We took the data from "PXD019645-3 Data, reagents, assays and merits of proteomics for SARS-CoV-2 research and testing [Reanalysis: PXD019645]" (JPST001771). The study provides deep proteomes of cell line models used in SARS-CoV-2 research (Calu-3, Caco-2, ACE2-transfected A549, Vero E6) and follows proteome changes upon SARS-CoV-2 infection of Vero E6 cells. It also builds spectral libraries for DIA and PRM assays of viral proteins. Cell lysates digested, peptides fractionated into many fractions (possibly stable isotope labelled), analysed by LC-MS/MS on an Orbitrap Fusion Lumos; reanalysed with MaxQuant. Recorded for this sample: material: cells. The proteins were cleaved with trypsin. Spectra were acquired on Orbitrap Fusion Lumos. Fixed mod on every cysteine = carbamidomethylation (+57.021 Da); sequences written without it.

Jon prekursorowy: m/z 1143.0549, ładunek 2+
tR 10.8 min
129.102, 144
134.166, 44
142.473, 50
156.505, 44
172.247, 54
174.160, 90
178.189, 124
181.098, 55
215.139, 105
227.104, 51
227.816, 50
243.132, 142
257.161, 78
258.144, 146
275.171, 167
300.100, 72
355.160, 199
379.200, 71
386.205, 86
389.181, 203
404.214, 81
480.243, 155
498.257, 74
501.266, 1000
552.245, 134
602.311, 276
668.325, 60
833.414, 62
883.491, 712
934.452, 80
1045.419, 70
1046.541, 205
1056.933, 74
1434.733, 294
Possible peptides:
  ELATTSTM(ox)PYQYPALTPEQK	90%
Elemental formula: C101H157N23O35S
Calculated monoisotopic mass: 2284.0933 Da
Mass error: +0.8 ppm
Backbone bonds with an ion: 8 of 19
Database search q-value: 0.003
Precursor neutral mass: 2284.095 Da
Residues the ladder does not order: E1-L2, A3-M8, P9-Q11, P13-L15, Q19-K20
Peaks accounted for:
- 129.102: y1-H2O
- 215.139: a2
- 227.104: PE internal
- 243.132: b2
- 257.161: y2-H2O
- 258.144: y2-NH3
- 275.171: y2
- 355.160: PEQ internal
- 386.205: y3-H2O
- 389.181: PYQ internal
- 404.214: y3
- 498.257: b5-H2O
- 501.266: y4
- 552.245: PYQY internal
- 602.311: y5
- 883.491: y8
- 1046.541: y9
- 1434.733: y12